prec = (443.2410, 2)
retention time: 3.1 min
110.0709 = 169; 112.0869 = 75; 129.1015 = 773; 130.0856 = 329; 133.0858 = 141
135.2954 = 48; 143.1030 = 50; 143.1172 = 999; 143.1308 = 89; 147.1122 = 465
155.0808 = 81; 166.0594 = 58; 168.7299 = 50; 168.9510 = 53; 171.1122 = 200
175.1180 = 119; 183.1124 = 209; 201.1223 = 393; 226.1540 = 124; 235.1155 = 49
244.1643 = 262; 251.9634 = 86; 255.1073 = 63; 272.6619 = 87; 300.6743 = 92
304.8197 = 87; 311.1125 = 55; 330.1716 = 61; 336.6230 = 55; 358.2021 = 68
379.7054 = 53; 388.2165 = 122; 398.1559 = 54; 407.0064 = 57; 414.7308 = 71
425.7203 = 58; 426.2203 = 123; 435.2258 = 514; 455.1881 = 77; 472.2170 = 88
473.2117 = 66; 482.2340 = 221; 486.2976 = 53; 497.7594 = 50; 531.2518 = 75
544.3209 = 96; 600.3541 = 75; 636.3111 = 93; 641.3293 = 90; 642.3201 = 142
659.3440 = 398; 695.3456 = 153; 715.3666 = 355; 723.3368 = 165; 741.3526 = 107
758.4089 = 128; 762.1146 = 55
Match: GLDNKNPK [high, 99%]
Modified residues: none | Elemental formula: C37H64N12O13 | Monoisotopic mass: 884.4716 Da | Precursor mass error: -4.7 ppm | Matched intensity: 45% | Bonds covered: 7 of 7 | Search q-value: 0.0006 | Protein match: Cytoskeleton-associated protein 5 (CKAP5, Q14008) | Taxon: Homo sapiens | Stretches of unproven order: none
Assignments: 129.1015 -> y1-18 | 130.0856 -> y1-17 | 143.1172 -> a2 | 147.1122 -> y1 | 171.1122 -> b2 | 226.1540 -> y2-18 | 244.1643 -> y2 | 300.6743 -> y5^2 | 358.2021 -> y3 | 414.7308 -> y7^2 | 486.2976 -> y4 | 600.3541 -> y5 | 642.3201 -> b6 | 715.3666 -> y6
Apparently also in the isolation window: EVDRPGSK, charge 2, m/z 444.23; its peaks: 388.2165 -> y4 | 544.3209 -> y5 | 659.3440 -> y6 | 741.3526 -> b7 | 758.4089 -> y7

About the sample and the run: The origin of the sample is Homo sapiens. Recorded for this sample: strain: A549; material: cell lysate immunoprecipitate; extract: anti-FLAG immunoprecipitation. Cleaved with trypsin. Recorded with HCD fragmentation (instrument: Orbitrap Exploris 480).